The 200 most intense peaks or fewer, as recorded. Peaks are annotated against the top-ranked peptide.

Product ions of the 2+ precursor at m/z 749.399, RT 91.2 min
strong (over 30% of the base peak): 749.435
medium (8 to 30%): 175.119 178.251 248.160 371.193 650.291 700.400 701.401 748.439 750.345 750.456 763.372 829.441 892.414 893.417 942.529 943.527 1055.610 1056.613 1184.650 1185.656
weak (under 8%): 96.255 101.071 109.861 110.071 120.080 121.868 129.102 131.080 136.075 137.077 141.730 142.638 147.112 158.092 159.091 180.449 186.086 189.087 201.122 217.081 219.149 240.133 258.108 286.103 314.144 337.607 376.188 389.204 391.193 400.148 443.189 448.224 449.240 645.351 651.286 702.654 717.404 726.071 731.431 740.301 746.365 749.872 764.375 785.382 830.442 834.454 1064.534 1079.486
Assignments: 175.119 y1, 391.193 y3, 700.400 y6, 829.441 y7, 942.529 y8, 1055.610 y9, 1184.650 y10, 186.086 b2, 314.144 b3, 443.189 b4, 158.092 a2, 371.193 int QEL, 101.071 Q immonium, 701.401 y6 M+1, 830.442 y7 M+1, 943.527 y8 M+1, 1056.613 y9 M+1, 1185.656 y10 M+1
Suggested sequence: NAQELLEPVLSER (prob. 99%)
Mods: none; Monoisotopic mass: 1496.7835 Da; Share of listed intensity explained: 34%; Bond coverage: 8 of 12

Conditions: Experimental condition: organism: Saccharomyces cerevisiae. The digest was prepared with trypsin. Method used for fragmentation: HCD.